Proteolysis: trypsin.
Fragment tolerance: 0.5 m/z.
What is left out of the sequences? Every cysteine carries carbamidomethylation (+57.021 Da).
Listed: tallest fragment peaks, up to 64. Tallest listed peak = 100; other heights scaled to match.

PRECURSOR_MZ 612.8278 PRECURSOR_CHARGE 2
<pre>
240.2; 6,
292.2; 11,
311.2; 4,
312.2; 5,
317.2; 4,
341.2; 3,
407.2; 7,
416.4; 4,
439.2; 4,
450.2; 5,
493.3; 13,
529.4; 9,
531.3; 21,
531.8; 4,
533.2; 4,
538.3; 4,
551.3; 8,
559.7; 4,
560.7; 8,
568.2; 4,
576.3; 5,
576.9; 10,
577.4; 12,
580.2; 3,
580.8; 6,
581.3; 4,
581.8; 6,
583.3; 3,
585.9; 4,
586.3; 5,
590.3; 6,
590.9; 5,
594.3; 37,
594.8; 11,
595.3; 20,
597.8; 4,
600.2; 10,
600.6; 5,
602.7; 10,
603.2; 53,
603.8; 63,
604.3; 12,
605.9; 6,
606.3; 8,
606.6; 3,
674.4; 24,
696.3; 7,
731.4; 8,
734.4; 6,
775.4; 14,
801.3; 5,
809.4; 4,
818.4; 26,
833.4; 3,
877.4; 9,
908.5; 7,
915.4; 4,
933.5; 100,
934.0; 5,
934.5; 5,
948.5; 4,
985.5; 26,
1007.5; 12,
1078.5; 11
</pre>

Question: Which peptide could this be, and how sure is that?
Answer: YKDSSDIVVAK - confident

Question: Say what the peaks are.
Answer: 292.2 b2, 317.2 y3, 407.2 b3, 416.4 y4, 529.4 y5, 581.3 b5, 603.8 parent-H2O 2+, 696.3 b6, 731.4 y7, 801.3 y8-NH3, 809.4 b7, 818.4 y8, 908.5 b8, 915.4 y9-H2O, 933.5 y9, 1007.5 b9, 1078.5 b10